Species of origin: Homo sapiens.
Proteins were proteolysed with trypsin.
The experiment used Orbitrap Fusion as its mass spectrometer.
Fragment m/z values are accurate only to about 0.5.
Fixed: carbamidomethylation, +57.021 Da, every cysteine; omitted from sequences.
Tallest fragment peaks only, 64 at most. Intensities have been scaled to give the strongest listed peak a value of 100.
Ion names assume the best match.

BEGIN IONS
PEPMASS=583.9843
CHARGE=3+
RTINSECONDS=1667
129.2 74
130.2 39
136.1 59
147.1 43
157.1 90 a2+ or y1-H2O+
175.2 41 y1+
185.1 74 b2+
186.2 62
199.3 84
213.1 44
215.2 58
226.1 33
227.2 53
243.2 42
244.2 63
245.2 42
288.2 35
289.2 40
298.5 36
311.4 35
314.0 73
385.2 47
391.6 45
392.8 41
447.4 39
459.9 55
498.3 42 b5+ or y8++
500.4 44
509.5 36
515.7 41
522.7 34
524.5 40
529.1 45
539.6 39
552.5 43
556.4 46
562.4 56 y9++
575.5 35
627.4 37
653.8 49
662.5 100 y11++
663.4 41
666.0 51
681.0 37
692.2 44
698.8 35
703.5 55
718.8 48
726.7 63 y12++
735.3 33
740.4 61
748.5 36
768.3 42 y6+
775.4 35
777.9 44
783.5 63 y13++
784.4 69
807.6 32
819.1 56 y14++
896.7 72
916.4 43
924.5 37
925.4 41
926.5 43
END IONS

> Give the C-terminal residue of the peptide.
R, arginine.

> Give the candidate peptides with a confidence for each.
#1 LALEAEKVQAAHQWR: 99%

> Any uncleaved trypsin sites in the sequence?
1 missed: after K7.

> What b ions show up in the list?
b2.